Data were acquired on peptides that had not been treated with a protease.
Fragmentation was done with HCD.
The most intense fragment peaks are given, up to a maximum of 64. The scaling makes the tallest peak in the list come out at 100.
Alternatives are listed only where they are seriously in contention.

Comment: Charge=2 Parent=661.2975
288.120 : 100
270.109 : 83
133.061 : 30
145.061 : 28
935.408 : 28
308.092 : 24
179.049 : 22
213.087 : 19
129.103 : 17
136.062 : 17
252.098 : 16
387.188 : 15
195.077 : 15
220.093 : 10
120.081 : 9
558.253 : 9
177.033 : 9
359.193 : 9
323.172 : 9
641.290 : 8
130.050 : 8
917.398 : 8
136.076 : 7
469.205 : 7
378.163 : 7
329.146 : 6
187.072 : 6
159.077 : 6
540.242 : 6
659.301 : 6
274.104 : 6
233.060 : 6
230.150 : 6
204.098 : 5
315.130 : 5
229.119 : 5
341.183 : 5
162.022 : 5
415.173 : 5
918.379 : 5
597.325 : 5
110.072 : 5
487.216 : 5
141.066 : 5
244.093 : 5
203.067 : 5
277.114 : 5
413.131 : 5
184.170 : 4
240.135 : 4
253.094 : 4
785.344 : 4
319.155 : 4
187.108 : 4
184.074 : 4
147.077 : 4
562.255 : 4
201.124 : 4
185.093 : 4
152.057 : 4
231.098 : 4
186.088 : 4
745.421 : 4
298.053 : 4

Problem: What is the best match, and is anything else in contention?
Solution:
1. [+42.0106]-STGVPSGSSAATGSN [99%]

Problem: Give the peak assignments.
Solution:
133.061,y1
220.093,y2
277.114,y3
378.163,y4
935.408,y11
130.050,b1
231.098,b2
288.120,b3
387.188,b4
203.067,y2-NH3
917.398,y11-H2O
918.379,y11-NH3
213.087,b2-H2O
270.109,b3-H2O
359.193,a4
141.066,int TG-H2O
145.061,int SG
159.077,int TG
185.093,int PS
329.146,int PSGS
341.183,int GVPS
487.216,int PSGSSA

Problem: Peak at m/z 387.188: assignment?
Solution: m/z 387.188 represents b4, namely the first 4 residues (STGV), charge 1+.

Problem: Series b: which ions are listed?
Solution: b1, b2, b3 and b4.